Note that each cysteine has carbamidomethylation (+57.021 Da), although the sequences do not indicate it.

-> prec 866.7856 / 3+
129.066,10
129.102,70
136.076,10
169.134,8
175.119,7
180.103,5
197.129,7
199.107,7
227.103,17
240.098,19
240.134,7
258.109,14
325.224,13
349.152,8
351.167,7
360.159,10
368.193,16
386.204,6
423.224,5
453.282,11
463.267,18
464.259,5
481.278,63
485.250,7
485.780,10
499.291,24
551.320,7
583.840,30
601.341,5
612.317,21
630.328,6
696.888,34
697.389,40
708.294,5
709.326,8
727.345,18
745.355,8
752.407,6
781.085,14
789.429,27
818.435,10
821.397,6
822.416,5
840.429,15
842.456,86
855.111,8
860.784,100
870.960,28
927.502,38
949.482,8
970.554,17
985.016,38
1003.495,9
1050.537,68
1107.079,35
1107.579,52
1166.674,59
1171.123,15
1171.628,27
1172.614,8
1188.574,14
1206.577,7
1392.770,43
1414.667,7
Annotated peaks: immonium Y (136.08); internal PV-CO (169.13); y1+ (175.12); internal PV (197.13); internal PE-CO (199.11); internal PE (227.10); b2-H2O+ (240.10); b2+ (258.11); internal PVK (325.22); internal YGQ (349.15); internal IMD (360.16); b3-H2O+ (368.19); b3+ (386.20); internal PEPV (423.22); b4-H2O+ (481.28); y3+ (485.25); y7++ (485.78); b4+ (499.29); internal PEPVK (551.32); y9++ (583.84); b5-H2O+ (612.32); b5+ (630.33); y11++ (696.89); y11++ 13C (697.39); b6-H2O+ (727.35); b6+ (745.36); y12-NH3++ (752.41); y19+++ (781.09); y13++ (789.43); b7-H2O+ (840.43); y6+ (842.46); prec-H2O+++ (860.78); y14++ (870.96); y15++ (927.50); y7+ (970.55); y16++ (985.02); b8-H2O+ (1003.50); y17++ (1050.54); y18++ (1107.08); y18++ 13C (1107.58); y9+ (1166.67); y19++ (1171.12); y19++ 13C (1171.63); b10-H2O+ (1188.57); b10+ (1206.58); y11+ (1392.77); b12-H2O+ (1414.67)
Suggested sequence: EQKIMDLYGQPEPVKPFLFYR
Probability correct: 0.99
Alternative assignments: none
Modifications: none
Formula: C123H184N28O32S
Error: -0.1 ppm

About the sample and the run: Sampled organism(s): Homo sapiens. Protease used: trypsin. Spectra were acquired by HCD fragmentation.